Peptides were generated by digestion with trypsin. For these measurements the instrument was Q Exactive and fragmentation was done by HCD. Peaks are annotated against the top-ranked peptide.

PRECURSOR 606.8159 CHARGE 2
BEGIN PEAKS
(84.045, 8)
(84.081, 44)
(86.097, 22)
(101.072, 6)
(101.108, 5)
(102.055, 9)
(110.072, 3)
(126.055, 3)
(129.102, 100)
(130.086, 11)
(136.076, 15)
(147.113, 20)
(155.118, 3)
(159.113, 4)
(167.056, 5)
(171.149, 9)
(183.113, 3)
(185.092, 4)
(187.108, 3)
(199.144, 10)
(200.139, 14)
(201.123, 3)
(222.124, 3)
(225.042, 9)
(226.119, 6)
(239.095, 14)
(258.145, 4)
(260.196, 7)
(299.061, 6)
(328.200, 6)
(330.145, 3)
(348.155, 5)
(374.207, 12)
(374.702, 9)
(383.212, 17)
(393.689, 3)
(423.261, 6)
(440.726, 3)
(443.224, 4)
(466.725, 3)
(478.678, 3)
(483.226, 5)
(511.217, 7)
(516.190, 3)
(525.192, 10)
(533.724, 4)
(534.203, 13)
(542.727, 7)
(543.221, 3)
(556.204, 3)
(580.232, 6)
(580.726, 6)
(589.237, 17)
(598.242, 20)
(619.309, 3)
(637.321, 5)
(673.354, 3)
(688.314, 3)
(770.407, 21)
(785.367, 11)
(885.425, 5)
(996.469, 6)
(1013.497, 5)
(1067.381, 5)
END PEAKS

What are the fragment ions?
y1 +K: 147.11
y2 +L: 260.20
y3 +Y: 423.26
y5 +SY: 673.35
y6 +P: 770.41
y7 +D: 885.43
y8 +Q: 1013.50
b2 +AK: 200.14
b3 +Q: 328.20
b4 +D: 443.22
y1-H2O: 129.10
y1-NH3: 130.09
y8-NH3: 996.47
b2-NH3: 183.11
internal PSY-H2O: 330.15
internal PSY: 348.16
internal PSYY: 511.22
imm Q-NH3: 84.05
imm K-NH3: 84.08
imm L/I: 86.10
imm Q: 101.07
imm K: 101.11
imm Y: 136.08

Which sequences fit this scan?
* AKQDPSYYLK - high

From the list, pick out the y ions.
y1, y2, y3, y5, y6, y7 and y8.